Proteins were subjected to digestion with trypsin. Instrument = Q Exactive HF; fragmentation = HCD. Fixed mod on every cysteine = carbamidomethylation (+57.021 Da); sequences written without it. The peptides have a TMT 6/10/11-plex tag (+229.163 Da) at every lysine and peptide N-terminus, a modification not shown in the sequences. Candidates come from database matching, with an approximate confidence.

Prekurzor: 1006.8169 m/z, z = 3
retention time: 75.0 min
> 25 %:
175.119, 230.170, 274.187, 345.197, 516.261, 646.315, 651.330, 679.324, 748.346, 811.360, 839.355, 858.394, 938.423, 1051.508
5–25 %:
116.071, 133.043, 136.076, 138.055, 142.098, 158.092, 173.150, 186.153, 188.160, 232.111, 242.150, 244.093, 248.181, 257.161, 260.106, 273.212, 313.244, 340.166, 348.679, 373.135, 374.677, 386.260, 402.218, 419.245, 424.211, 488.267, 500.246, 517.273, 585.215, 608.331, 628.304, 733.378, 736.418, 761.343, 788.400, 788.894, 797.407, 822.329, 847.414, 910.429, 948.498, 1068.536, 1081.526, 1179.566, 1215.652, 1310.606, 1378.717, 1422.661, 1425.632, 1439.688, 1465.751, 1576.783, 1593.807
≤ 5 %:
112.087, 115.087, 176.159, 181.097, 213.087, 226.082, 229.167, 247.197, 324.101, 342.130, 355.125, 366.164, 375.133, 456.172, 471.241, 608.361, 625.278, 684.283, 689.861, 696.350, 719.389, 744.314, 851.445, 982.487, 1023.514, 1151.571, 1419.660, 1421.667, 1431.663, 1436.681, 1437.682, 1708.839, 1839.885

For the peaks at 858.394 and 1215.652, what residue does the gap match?
The gap comes to 357.258. The residue that fits is lysine (K) with a TMT 6/10/11-plex tag, residue mass 357.258.

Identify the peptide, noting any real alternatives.
N[Deamidated]GNYCVLQMDQSYKPDENEVR [99%]

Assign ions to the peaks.
230.17 → whole tag
646.32 → y5
839.36 → b5
274.19 → y2
858.39 → y7
938.42 → b6
516.26 → b3
175.12 → y1
679.32 → b4
345.20 → b1
1051.51 → b7
651.33 → a4
811.36 → a5
517.27 → y4
136.08 → imm(Y)
1179.57 → b8
910.43 → a6
1425.63 → b10
797.41 → y11++
488.27 → a3
788.89 → y11-NH3++
402.22 → b2
628.30 → y5-H2O
158.09 → y1-NH3
133.04 → imm(C(cam))
244.09 → int. DQ
1215.65 → y8
257.16 → y2-NH3
585.22 → int. PDENE
1465.75 → y10
608.33 → y8++
242.15 → int. LQ
260.11 → int. CV
1378.72 → y9
736.42 → int. QSYK
500.25 → y4-NH3
1422.66 → b20++
1593.81 → y11
1576.78 → y11-NH3
733.38 → y10++
822.33 → b5-NH3
761.34 → y6
373.14 → int. ENE
1310.61 → b9
788.40 → y11-H2O++
232.11 → int. CV-CO
1708.84 → y12
744.31 → y6-NH3
1023.51 → a7
1839.89 → y13
456.17 → int. PDEN
342.13 → int. PDE
324.10 → int. YC
355.13 → int. ENE-H2O
375.13 → int. QMD
689.86 → y9++
684.28 → int. PDENEV
1151.57 → a8
608.36 → int. SYK
213.09 → int. PD
112.09 → imm(R-NH3)

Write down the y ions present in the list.
y1, y2, y4, y5, y6, y7, y8, y9, y10, y11, y12 and y13.

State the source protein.
Bifunctional purine biosynthesis protein ATIC (ATIC, P31939), residues 359 to 379.

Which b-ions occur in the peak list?
b1, b2, b3, b4, b5, b6, b7, b8, b9, b10 and b20.